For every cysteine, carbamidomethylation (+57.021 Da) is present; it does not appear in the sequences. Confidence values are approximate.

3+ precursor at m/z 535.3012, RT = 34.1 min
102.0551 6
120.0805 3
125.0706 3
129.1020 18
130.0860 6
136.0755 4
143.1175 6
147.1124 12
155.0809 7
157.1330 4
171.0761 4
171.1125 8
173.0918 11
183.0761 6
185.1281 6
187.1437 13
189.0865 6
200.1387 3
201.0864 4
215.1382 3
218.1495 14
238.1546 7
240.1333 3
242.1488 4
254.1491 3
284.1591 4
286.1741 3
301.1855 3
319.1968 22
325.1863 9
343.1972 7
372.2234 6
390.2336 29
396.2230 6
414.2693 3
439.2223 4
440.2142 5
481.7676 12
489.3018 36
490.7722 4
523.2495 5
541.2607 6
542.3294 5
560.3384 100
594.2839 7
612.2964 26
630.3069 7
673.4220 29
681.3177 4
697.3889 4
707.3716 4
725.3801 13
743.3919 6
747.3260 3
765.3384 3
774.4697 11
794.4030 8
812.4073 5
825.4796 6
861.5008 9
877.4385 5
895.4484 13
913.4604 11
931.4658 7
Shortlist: {"EAEKTALSTIAVATAK": "secure, 99%"}
Modified residues: none; Cleavages seen: 11 of 15; Neutral mass: 1602.882 Da; Stretches of unproven order: E1-A2, E3-A6
Identified fragments: y1 (147.1124), y2 (218.1495), y3 (319.1968), y4 (390.2336), y5 (489.3018), y6 (560.3384), y7 (673.4220), y8 (774.4697), y9 (861.5008), b2 (201.0864), b6 (630.3069), b7 (743.3919), b9 (931.4658), y1-H2O (129.1020), y1-NH3 (130.0860), y2-H2O (200.1387), y3-H2O (301.1855), y4-H2O (372.2234), y6-H2O (542.3294), b2-H2O (183.0761), b4-H2O (440.2142), b5-H2O (541.2607), b6-H2O (612.2964), b7-H2O (725.3801), b8-H2O (812.4073), b9-H2O (913.4604), a1 (102.0551), a2 (173.0918), internal-AV-CO (143.1175), internal-AL-CO (157.1330), internal-ST-H2O (171.0761), internal-AV (171.1125), internal-AL (185.1281), internal-TI-CO (187.1437), internal-ST (189.0865), internal-TI (215.1382), internal-AVA (242.1488), internal-TAL (286.1741), internal-AVAT (343.1972), internal-KTAL (414.2693)

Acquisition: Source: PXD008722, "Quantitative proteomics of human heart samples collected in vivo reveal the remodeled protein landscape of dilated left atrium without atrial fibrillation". Source species: Homo sapiens. Recorded for this sample: material: right atrium biopsy; clinical group: mitral valve regurgitation; fraction: 3. Enzyme used for proteolysis: trypsin. Instrument: Q Exactive; fragmentation: HCD.